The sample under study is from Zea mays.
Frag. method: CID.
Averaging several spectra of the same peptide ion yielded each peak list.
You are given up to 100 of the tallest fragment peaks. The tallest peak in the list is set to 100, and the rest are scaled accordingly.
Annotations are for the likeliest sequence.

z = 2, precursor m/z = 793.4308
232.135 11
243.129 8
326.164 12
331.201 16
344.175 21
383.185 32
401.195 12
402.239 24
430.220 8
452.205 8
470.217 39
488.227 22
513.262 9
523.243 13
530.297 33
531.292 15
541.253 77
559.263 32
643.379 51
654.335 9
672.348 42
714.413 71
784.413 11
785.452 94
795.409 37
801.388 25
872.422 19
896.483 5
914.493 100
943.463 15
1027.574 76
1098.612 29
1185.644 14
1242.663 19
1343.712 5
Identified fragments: 232.135 = y2 | 243.129 = b2 | 326.164 = b3-18 | 331.201 = y3 | 344.175 = b3 | 383.185 = b4-18 | 401.195 = b4 | 402.239 = y4 | 470.217 = b5-18 | 488.227 = b5 | 530.297 = y5 | 531.292 = y5 isotope | 541.253 = b6-18 | 559.263 = b6 | 643.379 = y6 | 654.335 = b7-18 | 672.348 = b7 | 714.413 = y7 | 784.413 = precursor-18(2+) | 785.452 = y8 | 801.388 = b8 | 872.422 = b9 | 896.483 = y9-18 | 914.493 = y9 | 943.463 = b10 | 1027.574 = y10 | 1098.612 = y11 | 1185.644 = y12 | 1242.663 = y13 | 1343.712 = y14
Best hit: (+42.01)-SLTGSALEAALQAVGR
Chance of being right: 99%
Next best: none in contention
Calculated mass: 1584.8471 Da
Matched intensity: 93%
Bond coverage: 13 of 15